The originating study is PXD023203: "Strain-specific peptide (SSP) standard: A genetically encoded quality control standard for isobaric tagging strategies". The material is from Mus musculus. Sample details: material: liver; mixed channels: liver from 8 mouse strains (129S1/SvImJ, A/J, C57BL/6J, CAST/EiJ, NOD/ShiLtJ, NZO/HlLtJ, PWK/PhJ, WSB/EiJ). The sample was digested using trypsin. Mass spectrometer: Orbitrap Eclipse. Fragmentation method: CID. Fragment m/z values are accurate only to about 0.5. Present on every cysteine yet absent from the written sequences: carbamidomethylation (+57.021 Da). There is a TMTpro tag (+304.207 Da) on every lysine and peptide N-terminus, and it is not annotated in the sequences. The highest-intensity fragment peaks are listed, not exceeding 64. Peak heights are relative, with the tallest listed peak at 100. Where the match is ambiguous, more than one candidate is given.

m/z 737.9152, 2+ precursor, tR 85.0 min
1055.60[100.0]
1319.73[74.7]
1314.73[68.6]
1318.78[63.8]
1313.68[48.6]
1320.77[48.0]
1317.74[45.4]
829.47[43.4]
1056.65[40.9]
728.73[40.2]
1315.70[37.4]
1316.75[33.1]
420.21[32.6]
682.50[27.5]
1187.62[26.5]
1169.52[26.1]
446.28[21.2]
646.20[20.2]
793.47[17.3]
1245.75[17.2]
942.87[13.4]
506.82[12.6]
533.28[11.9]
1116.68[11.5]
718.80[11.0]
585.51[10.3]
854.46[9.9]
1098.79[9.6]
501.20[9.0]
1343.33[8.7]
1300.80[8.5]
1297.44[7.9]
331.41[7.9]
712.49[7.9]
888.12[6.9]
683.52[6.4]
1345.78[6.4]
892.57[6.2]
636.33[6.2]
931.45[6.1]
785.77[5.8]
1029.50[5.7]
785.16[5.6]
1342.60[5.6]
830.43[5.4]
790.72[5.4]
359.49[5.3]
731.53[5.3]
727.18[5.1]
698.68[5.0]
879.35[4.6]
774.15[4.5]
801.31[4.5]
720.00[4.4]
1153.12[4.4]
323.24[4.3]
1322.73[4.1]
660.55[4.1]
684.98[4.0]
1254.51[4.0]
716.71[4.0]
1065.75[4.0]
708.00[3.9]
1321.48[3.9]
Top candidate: DYVFLSSALR
Confidence in the match: 99%
Chemical formula: C62[13C]7H108N14[15N]2O19; Share of listed intensity explained: 40%; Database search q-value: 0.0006; From protein: D-glucuronyl C5-epimerase (Glce, Q9EPS3); Protein positions: 464-473; Organism: Mus musculus; Observed mass: 1473.816 Da; Order taken from the database: none
Explained peaks:
- y9, 1055.60
- b4, 829.47
- y9 isotope, 1056.65
- prec-H2O++, 728.73
- b1, 420.21
- b3, 682.50
- b8, 1187.62
- b8-H2O, 1169.52
- y4, 446.28
- y6, 646.20
- y7, 793.47
- y5, 533.28
- b7, 1116.68
- b9, 1300.80
- b3 isotope, 683.52
- y8, 892.57
- b6, 1029.50
- b4 isotope, 830.43